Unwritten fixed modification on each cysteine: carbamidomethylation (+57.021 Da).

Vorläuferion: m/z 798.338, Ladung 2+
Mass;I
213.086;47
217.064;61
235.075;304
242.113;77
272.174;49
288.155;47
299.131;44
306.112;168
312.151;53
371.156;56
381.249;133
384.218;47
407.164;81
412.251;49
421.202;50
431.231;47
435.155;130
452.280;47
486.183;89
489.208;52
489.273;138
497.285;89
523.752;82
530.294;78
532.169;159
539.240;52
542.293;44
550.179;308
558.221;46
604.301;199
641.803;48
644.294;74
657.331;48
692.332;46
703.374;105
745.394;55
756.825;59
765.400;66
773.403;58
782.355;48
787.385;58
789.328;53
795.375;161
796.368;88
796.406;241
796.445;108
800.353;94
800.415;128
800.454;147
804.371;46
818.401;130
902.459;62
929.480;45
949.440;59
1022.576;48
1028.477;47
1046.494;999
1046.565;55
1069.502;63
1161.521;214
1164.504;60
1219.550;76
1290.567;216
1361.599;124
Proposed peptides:
1. M(ox)SAEDPMDVDNSLR (confidence 0.99)
PTMs: oxidation on M1
Explained intensity: 54%
Bond coverage: 8 of 13
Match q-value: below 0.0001
Residues whose order the peaks leave open: M1-S2, D10-R14
Explained peaks: 604.301 -> y5, 703.374 -> y6, 818.401 -> y7, 949.440 -> y8, 1046.494 -> y9, 523.752 -> y9++, 1161.521 -> y10, 1290.567 -> y11, 1361.599 -> y12, 235.075 -> b2, 306.112 -> b3, 435.155 -> b4, 550.179 -> b5, 1028.477 -> y9-H2O, 217.064 -> b2-H2O, 242.113 -> b3-CH4SO, 371.156 -> b4-CH4SO, 486.183 -> b5-CH4SO, 532.169 -> b5-H2O, 789.328 -> precursor-H2O++, 213.086 -> DP internal, 558.221 -> PMDVD internal

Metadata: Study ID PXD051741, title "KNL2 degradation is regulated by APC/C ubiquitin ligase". Organism(s): Arabidopsis thaliana. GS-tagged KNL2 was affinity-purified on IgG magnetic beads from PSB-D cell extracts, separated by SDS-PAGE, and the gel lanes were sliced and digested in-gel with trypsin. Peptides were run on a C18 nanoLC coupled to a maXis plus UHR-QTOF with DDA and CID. Experimental condition: extract: IgG bead affinity purification, in-gel tryptic digest. Enzyme used for proteolysis: trypsin. The data come from maXis.